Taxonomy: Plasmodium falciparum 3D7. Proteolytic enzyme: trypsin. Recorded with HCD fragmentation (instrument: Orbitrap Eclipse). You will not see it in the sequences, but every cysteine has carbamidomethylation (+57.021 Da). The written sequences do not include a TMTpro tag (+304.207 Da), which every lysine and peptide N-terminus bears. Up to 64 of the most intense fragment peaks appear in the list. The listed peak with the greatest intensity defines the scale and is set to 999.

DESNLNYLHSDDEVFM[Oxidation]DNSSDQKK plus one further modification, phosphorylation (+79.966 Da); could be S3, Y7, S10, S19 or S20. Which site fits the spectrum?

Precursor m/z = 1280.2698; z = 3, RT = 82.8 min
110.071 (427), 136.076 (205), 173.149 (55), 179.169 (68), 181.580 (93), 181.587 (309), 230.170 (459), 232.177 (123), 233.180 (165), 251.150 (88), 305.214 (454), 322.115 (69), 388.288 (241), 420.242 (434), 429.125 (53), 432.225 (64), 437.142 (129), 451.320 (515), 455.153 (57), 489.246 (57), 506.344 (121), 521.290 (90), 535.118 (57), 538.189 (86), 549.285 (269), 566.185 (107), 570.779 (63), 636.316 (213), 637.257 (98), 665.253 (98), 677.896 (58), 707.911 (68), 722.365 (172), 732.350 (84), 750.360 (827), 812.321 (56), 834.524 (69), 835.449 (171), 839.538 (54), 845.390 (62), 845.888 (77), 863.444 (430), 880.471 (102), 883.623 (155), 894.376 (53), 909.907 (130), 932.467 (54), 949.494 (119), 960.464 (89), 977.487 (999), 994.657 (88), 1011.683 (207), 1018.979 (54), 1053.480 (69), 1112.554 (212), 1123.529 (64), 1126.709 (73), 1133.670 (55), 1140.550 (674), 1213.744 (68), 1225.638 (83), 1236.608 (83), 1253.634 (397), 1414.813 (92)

The modification is assigned to S10: DESNLNYLHS[Phospho]DDEVFM[Oxidation]DNSSDQKK. The site that agrees with b7 at 1140.550 and b8 at 1253.634 is S10 and not Y7. The evidence from b4 at 750.360, b6 at 977.487 and b7 at 1140.550 fits S10 and not S3. For y7(2+) at 707.911, b12(2+) at 894.376 and y7 at 1414.813, S10 gives a match and placement on S19 gives none.

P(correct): 0.99
Peak annotations:
ion	m/z
imm H	110.071
imm Y	136.076
LH internal	251.150
intact tag	305.214
b1	420.242
y1	451.320
y3(2+)	506.344
a2	521.290
HS[Phospho]DD internal	535.118
b2	549.285
b3	636.316
y7(2+)	707.911
a4	722.365
b4-H2O	732.350
b4	750.360
a5	835.449
b12-H3PO4(2+)	845.390
b12-H3PO4(2+)+i	845.888
b5	863.444
y2	883.623
b12(2+)	894.376
b13-H3PO4(2+)	909.907
a6	949.494
b6-NH3	960.464
b6	977.487
y3-NH3	994.657
y3	1011.683
a7	1112.554
b7-NH3	1123.529
y4	1126.709
b7	1140.550
y5	1213.744
a8	1225.638
b8-NH3	1236.608
b8	1253.634
y7	1414.813